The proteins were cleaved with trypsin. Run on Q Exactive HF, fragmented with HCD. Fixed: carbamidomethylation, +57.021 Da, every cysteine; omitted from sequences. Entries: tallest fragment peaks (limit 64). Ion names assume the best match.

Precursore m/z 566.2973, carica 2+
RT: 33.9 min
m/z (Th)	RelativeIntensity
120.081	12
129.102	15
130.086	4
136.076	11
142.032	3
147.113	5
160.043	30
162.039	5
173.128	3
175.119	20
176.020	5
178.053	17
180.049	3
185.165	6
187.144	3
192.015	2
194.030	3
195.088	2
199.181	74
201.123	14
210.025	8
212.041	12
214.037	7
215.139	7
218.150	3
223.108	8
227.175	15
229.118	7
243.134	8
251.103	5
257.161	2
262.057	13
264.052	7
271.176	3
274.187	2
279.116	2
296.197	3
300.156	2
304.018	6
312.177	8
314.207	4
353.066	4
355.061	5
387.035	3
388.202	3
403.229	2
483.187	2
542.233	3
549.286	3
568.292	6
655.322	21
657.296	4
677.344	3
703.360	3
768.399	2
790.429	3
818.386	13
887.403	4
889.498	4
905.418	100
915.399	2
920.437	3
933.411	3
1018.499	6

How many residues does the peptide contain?
9 residues.

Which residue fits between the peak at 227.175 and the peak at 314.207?
The distance between the peaks is 87.032, which fits the residue mass of serine (S), 87.032.

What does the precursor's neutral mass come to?
Subtract 1.00728 from the m/z and multiply the result by 2: 1130.580 Da.

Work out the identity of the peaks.
y7 = 905.418 | a2 = 199.181 | y5 = 655.322 | y1 = 175.119 | b2 = 227.175 | int IS = 201.123 | y6 = 818.386 | immonium Y = 136.076 | int SY-28 = 223.108 | y4 = 568.292 | y8 = 1018.499 | int SY = 251.103 | b3 = 314.207 | y7-18 = 887.403 | y3-17 = 388.202 | int IS-28 = 173.128 | b3-18 = 296.197 | y2-17 = 257.161 | y2 = 274.187

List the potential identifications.
* LISYSYMVR, probability 0.99

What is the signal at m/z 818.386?
m/z 818.386, ion y6, the last 6 residues (YSYMVR), charge 1+.

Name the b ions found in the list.
b2 and b3.

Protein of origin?
Epoxide hydrolase 1 (EPHX1, P07099), residues 420 to 428.